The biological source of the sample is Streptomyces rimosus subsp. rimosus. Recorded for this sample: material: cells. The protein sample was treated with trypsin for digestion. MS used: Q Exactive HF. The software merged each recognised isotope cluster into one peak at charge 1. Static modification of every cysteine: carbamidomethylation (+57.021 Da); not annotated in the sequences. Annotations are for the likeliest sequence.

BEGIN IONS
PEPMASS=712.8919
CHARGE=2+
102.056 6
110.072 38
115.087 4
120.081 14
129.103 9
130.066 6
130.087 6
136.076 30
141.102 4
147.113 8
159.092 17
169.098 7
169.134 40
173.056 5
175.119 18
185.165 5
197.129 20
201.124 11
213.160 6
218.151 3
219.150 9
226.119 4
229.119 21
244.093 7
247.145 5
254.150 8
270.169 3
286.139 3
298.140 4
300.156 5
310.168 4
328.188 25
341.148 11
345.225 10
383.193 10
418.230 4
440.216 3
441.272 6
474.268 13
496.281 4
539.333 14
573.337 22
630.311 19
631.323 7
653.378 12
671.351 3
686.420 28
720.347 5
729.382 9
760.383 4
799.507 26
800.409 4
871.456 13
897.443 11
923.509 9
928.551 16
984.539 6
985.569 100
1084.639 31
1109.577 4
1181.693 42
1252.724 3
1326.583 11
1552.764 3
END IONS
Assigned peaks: y1 = 175.119; y3 = 345.225; y4 = 474.268; y5 = 573.337; y6 = 686.420; y7 = 799.507; y8 = 928.551; y9 = 985.569; y10 = 1084.639; y11 = 1181.693; y12 = 1252.724; b2 = 173.056; b3 = 244.093; b4 = 341.148; b5 = 440.216; int(AP-CO) = 141.102; int(AP) = 169.098; int(PV-CO) = 169.134; int(LV-CO) = 185.165; int(PV) = 197.129; int(VE-CO) = 201.124; int(LV) = 213.160; int(VE) = 229.119; int(PVG) = 254.150; int(VGE) = 286.139; int(GEL) = 300.156; int(DAPV) = 383.193; int(PVGEL) = 496.281; imm. E = 102.056
Hits:
1. GDAPVGELLVEAVR (very strong)
Chemical formula: C62H105N17O21 | Monoisotopic mass: 1423.7671 Da | Precursor mass error: +1.5 ppm | Intensity explained: 59% | Organism: Streptomyces rimosus | Order taken from the database: G1-D2, A12-V13